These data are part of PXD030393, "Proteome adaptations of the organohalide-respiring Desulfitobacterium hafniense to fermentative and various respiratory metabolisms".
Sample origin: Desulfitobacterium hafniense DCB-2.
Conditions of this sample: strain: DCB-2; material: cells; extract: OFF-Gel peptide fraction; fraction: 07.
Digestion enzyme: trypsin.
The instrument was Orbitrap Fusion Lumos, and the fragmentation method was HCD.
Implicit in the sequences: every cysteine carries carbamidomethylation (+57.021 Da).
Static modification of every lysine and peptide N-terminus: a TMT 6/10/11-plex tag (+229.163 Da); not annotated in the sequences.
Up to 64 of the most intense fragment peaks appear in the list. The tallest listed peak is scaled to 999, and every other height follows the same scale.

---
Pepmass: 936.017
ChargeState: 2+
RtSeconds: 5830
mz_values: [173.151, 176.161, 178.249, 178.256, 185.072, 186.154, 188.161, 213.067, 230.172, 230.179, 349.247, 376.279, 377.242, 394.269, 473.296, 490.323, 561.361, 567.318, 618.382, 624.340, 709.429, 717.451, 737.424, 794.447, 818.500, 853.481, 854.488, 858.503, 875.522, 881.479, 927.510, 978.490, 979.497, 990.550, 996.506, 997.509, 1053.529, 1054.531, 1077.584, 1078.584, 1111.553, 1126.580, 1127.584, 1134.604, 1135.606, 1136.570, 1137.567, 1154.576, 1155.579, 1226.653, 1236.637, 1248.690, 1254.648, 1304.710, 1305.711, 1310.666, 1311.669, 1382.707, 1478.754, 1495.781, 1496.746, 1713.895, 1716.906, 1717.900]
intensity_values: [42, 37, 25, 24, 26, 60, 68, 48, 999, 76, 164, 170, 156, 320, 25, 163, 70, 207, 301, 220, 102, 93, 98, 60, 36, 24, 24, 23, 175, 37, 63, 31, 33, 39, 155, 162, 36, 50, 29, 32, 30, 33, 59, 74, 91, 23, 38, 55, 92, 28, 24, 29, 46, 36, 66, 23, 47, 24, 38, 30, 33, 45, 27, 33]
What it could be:
1. FW(kyn)GLGSDGTVGANK (90%)
Formula: C78[13C]8H133N19[15N]2O25
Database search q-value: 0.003
Observed mass: 1870.019 Da
Order taken from the database: none
Peak annotations: 230.172 is tag ion | 349.247 is a1+ | 376.279 is y1+ | 377.242 is b1+ | 473.296 is y2-NH3+ | 490.323 is y2+ | 561.361 is y3+ | 567.318 is b2+ | 618.382 is y4+ | 624.340 is b3+ | 709.429 is a4+ | 717.451 is y5+ | 737.424 is b4+ | 794.447 is b5+ | 818.500 is y6+ | 853.481 is a6+ | 854.488 is a6+ isotope | 858.503 is y7-NH3+ | 875.522 is y7+ | 881.479 is b6+ | 978.490 is b7-H2O+ | 979.497 is b7-H2O+ isotope | 990.550 is y8+ | 996.506 is b7+ | 997.509 is b7+ isotope | 1053.529 is b8+ | 1077.584 is y9+ | 1078.584 is y9+ isotope | 1126.580 is a9+ | 1134.604 is y10+ | 1135.606 is y10+ isotope | 1136.570 is b9-H2O+ | 1154.576 is b9+ | 1304.710 is y12+ | 1310.666 is b11+